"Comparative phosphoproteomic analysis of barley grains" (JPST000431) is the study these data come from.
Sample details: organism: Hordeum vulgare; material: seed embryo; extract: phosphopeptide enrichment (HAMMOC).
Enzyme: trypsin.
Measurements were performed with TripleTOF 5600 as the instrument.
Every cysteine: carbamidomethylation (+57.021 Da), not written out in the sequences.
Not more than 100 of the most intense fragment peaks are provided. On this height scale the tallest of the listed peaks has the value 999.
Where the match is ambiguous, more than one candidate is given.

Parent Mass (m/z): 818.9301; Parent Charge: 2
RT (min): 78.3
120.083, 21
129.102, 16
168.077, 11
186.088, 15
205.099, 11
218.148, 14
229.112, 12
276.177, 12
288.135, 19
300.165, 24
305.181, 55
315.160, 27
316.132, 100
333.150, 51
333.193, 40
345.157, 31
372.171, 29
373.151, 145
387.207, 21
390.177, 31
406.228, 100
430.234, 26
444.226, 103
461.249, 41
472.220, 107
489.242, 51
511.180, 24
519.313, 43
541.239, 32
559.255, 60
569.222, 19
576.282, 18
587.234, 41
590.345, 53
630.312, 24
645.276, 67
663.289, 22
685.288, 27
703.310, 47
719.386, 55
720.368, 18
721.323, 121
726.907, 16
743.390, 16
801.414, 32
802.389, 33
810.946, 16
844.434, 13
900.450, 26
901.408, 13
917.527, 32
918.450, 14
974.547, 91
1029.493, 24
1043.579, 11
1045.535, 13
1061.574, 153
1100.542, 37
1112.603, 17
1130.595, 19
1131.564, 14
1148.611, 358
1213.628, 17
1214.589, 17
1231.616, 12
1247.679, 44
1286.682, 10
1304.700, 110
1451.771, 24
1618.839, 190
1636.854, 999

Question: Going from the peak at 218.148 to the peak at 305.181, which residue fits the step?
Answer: The spacing of 87.033 matches serine (S), whose residue mass is 87.032.

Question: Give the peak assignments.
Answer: 120.083: F immonium, 129.102: y1-H2O, 168.077: b2-H2O, 186.088: b2, 218.148: y2, 305.181: y3, 316.132: b3-NH3, 333.150: b3, 372.171: b4-H2O, 373.151: b4-NH3, 390.177: b4, 406.228: y4, 461.249: a5, 472.220: b5-NH3, 489.242: b5, 519.313: y5, 559.255: b6-NH3, 576.282: b6, 590.345: y6, 703.310: b8-NH3, 719.386: y7, 900.450: b10-H2O, 917.527: y9, 918.450: b10, 974.547: y10, 1029.493: b11-H2O, 1043.579: y11-H2O, 1061.574: y11, 1100.542: b12-H2O, 1130.595: y12-H2O, 1148.611: y12, 1213.628: b13-H2O, 1214.589: b13-NH3, 1231.616: b13, 1247.679: y13, 1286.682: y14-H2O, 1304.700: y14, 1451.771: y15, 1636.854: p

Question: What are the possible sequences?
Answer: QGFGVSSGVVEAITSAK (confidence 99%)

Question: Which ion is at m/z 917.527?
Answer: m/z 917.527 corresponds to y9, i.e. the last 9 residues (VVEAITSAK), charge 1+.

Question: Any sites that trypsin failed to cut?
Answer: The peptide contains none.

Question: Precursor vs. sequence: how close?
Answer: The calculated m/z equals 818.9307; accordingly, the error equals -0.7 ppm.

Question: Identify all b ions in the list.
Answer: b2, b3, b4, b5, b6, b10 and b13.